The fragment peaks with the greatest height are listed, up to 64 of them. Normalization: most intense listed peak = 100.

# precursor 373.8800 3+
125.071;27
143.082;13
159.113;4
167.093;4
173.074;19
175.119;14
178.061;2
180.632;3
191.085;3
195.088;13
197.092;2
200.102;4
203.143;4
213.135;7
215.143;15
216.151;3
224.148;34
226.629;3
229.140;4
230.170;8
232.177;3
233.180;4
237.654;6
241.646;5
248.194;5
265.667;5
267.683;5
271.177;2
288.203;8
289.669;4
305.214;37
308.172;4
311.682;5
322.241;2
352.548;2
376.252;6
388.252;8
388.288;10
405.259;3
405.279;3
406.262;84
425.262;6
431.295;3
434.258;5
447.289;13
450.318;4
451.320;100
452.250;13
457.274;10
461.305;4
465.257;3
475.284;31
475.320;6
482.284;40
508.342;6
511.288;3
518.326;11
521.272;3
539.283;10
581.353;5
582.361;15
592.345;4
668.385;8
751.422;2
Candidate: (tmtpro)-M(ox)SVGHLR (confidence 99%)
Calculated monoisotopic mass: 1118.6191 Da
Error: -0.8 ppm
Protein match: Protein jagunal homolog 1 (Jagn1, Q5XKN4)
Residues: 55-61
Neutral mass: 1118.618 Da
Stretches of unproven order: none
Fragment ions: 482.284 y(4) | 305.214 tag ion | 475.284 b(2)-CH4SO | 175.119 y(1) | 452.250 b(1) | 539.283 b(2) | 288.203 y(2) | 668.385 y(6) | 213.135 y(3)(2+) | 425.262 y(3) | 581.353 y(5) | 241.646 y(4)(2+) | 465.257 y(4)-NH3 | 521.272 b(2)-H2O | 511.288 a(2) | 352.548 parent-CH4SO(3+) | 271.177 y(2)-NH3

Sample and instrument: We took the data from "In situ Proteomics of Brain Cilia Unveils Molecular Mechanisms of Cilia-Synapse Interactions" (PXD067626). The material is from Mus musculus. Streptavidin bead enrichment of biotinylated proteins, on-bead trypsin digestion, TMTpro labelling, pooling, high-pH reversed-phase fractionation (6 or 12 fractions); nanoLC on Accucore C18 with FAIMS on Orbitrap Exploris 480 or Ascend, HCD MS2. Sample conditions: extract: streptavidin-enriched biotinylated proteins; fraction: fraction 9. Enzymatic digestion was performed using trypsin. Fragmentation mode: HCD.